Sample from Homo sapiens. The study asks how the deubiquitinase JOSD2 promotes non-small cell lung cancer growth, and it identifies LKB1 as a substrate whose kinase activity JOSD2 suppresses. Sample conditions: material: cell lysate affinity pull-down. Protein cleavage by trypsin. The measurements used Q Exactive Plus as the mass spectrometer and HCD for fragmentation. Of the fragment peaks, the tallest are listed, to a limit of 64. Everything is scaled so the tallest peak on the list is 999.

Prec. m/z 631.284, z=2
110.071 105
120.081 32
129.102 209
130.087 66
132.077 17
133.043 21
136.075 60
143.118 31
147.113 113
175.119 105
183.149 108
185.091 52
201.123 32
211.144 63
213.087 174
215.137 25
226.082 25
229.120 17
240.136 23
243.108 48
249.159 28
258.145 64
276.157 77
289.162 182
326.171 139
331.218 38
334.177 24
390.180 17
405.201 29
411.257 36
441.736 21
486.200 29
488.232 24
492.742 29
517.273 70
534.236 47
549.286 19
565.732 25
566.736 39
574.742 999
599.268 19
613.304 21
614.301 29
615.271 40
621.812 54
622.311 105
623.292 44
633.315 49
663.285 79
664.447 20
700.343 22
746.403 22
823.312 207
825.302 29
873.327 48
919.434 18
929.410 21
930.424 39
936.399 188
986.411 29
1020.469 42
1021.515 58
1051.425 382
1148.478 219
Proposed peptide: LPDLC[Carbamidomethyl]EEEEK (prob. 0.99)
Mods: carbamidomethylation on C5
Theoretical neutral mass: 1260.5544 Da
Bonds covered: 9 of 9
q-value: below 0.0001
Protein: Zinc finger C4H2 domain-containing protein (ZC4H2, Q9NQZ6)
Residues whose order the peaks leave open: none
Fragment annotation:
110.071 105 ?
120.081 32 ?
129.102 209 y1-H2O
130.087 66 y1-NH3
132.077 17 ?
133.043 21 C(cam) immonium
136.075 60 ?
143.118 31 ?
147.113 113 y1
175.119 105 ?
183.149 108 a2
185.091 52 PD-CO internal
201.123 32 DL-CO internal
211.144 63 b2
213.087 174 PD internal
215.137 25 ?
226.082 25 ?
229.120 17 DL internal
240.136 23 ?
243.108 48 ?
249.159 28 ?
258.145 64 y2-H2O
276.157 77 y2
289.162 182 ?
326.171 139 b3
331.218 38 ?
334.177 24 ?
390.180 17 ?
405.201 29 y3
411.257 36 ?
441.736 21 ?
486.200 29 PDLC[Carbamidomethyl] internal
488.232 24 ?
492.742 29 ?
517.273 70 ?
534.236 47 y4
549.286 19 ?
565.732 25 y9-H2O++
566.736 39 ?
574.742 999 y9++
599.268 19 ?
613.304 21 ?
614.301 29 ?
615.271 40 ?
621.812 54 ?
622.311 105 ?
623.292 44 ?
633.315 49 ?
663.285 79 y5
664.447 20 ?
700.343 22 ?
746.403 22 ?
823.312 207 y6
825.302 29 ?
873.327 48 ?
919.434 18 ?
929.410 21 ?
930.424 39 ?
936.399 188 y7
986.411 29 b8
1020.469 42 ?
1021.515 58 ?
1051.425 382 y8
1148.478 219 y9